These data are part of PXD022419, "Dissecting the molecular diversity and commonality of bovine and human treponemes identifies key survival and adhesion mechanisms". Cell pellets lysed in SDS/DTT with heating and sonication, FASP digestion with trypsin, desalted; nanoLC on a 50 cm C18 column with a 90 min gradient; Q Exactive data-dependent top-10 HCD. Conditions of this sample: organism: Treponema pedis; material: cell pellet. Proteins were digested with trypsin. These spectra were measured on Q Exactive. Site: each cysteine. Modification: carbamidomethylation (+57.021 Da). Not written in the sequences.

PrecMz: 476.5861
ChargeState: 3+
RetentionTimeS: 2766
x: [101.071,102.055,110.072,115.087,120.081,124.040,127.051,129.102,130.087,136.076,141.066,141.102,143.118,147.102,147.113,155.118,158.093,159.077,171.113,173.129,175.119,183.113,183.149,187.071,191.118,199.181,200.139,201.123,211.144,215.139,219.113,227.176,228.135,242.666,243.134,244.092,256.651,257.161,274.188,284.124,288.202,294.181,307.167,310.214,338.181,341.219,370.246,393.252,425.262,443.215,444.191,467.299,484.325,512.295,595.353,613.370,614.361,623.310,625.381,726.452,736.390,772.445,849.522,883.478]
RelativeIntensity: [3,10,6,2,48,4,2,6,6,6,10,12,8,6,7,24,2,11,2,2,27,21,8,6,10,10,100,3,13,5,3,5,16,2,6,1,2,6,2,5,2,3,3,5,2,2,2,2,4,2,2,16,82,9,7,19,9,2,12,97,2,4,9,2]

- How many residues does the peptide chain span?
  13 amino acid residues.

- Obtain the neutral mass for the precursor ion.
  By the relation M = (m/z − 1.00728) × 3, M is 1426.736 Da.

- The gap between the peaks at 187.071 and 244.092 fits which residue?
  Subtraction gives 57.021, which matches the residue mass of glycine (G) (57.021).

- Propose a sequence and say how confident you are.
  GEGLGNQFLSHIR - 99%

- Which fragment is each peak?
  F immonium 120.081; y1 175.119; y5 625.381; a2 159.077; E immonium 102.055; y4 512.295; H immonium 110.072; b2 187.071; y6 772.445; y3 425.262; Q immonium 101.071; y1-NH3 158.093; y2 288.202; y4++ 256.651; y7-NH3 883.478; b3 244.092

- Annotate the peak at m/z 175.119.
  m/z 175.119 corresponds to y1, i.e. the last residue (R), charge 1+.